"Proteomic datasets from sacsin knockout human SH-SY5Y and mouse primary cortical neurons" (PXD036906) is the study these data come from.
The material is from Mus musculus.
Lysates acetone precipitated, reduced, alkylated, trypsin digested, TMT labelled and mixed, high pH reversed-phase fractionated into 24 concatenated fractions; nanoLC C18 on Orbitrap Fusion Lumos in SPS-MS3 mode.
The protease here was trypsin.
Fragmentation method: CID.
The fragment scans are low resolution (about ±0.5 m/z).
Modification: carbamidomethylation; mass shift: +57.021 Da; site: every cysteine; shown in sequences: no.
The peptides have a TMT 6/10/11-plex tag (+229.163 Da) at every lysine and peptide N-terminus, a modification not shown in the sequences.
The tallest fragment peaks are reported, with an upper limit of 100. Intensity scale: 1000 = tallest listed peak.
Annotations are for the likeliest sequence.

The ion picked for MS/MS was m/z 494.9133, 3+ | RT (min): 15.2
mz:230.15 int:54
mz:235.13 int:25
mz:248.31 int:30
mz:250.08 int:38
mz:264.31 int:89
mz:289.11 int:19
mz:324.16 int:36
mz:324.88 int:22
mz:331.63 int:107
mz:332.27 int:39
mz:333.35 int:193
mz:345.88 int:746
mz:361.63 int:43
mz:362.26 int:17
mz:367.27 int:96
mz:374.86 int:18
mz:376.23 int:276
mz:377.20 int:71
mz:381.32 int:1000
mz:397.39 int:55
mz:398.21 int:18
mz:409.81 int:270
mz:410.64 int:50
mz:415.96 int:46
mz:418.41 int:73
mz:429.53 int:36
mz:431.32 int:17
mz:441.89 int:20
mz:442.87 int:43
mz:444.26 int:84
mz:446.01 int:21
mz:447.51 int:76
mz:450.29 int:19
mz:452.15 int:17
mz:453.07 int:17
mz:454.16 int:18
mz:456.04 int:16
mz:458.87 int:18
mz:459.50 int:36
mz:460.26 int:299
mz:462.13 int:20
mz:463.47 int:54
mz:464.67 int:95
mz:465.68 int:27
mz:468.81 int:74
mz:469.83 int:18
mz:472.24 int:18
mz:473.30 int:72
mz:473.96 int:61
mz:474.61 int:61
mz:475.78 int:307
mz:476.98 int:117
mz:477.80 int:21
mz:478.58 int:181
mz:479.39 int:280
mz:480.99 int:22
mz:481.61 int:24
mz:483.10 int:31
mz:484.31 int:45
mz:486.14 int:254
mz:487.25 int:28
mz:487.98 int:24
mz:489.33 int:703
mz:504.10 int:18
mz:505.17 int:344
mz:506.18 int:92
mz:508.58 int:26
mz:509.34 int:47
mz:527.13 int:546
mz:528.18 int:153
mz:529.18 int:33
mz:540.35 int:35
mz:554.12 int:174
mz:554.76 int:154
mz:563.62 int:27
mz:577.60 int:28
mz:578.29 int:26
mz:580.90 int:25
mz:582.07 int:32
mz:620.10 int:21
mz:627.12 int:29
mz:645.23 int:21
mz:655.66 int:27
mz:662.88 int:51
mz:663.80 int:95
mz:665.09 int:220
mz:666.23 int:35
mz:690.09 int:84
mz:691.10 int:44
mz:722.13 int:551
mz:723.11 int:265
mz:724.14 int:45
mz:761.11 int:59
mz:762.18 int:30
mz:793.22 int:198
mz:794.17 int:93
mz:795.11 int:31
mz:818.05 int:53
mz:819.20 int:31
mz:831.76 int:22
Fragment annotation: 376.23 y1 +K | 505.17 y2 +E | 665.09 y3 +C | 333.35 y3++ | 722.13 y4 +G | 793.22 y5 +A | 478.58 y6++ +Y | 527.13 b2 +CH | 264.31 b2++ | 690.09 b3 +Y | 345.88 b3++ | 381.32 b4++ +A | 409.81 b5++ +G | 554.12 b7++ +CE | 377.20 y1 M+1 | 506.18 y2 M+1 | 528.18 b2 M+1 | 666.23 y3 M+1 | 691.10 b3 M+1 | 723.11 y4 M+1 | 794.17 y5 M+1
Sequences that fit:
* CHYAGCEK	secure, 98%
Modifications: only the fixed ones; Calculated mass: 1481.7161 Da; Precursor mass error: +1.3 ppm; Intensity explained: 54%; Bonds covered: 6 of 7; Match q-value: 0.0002; Residues whose order the peaks leave open: C1-H2